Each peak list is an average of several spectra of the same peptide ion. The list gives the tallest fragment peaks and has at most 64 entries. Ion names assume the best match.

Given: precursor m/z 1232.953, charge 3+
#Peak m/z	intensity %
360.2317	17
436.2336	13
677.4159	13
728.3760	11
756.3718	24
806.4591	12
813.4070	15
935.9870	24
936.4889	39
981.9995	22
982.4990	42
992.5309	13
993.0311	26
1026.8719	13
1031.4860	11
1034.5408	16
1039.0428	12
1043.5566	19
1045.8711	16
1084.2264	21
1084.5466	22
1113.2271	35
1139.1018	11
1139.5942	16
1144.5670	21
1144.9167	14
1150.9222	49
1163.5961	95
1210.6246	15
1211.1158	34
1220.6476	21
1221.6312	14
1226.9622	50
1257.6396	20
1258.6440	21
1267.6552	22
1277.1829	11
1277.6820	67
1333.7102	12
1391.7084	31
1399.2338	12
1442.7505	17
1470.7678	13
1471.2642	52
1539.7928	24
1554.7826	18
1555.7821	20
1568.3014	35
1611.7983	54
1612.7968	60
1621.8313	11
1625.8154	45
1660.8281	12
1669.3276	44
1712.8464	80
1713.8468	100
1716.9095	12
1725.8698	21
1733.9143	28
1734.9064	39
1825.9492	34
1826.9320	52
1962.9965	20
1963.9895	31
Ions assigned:
y_7 936.4889
y_10 1277.6820
y_12 1555.7821
y_13 1612.7968
y_14 1713.8468
y_15 1826.9320
y_16 1963.9895
y_16++ 982.4990
y_17++ 1039.0428
y_19++ 1139.1018
y_20++ 1220.6476
y_21++ 1277.1829
y_22++ 1333.7102
y_23++ 1399.2338
y_24++ 1442.7505
y_25++ 1471.2642
y_26++ 1539.7928
y_27++ 1568.3014
y_28++ 1625.8154
y_29++ 1669.3276
y_29+++ 1113.2271
y_30++ 1725.8698
y_30+++ 1150.9222
b_3 360.2317
b_7 756.3718
b_8 813.4070
b_10 1031.4860
b_11 1144.5670
b_12 1257.6396
b_16 1733.9143
b_17++ 935.9870
b_18++ 992.5309
b_22++ 1210.6246
y_29-NH3++ 1660.8281
b_16-NH3 1716.9095
b_19-NH3++ 1034.5408
b_23-NH3++ 1258.6440
b_29-H2O++ 1621.8313
a_7 728.3760
prec-H2O+++ 1226.9622
b_18++ M+1 993.0311
y_19++ M+1 1139.5942
b_22++ M+1 1211.1158
b_16 M+1 1734.9064
Assignment: FVLSN[+0.9840]GHGSMLIYSLLHLTGYDLPMEELKN[+0.9840]FR, probability 99%
PTMs: deamidation on N5 and deamidation on N30; Formula: C169H258N40O49S2; Monoisotopic mass: 3695.8368 Da; Bonds covered: 20 of 31; Source protein: Transketolase 1 (tktA, P27302); Residues: 60-91; Stretches of unproven order: F1-V2, S14-L15, Y21-D22, L23-M25, E26-R32

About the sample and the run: The analysed material came from Escherichia coli. Acquired with HCD fragmentation.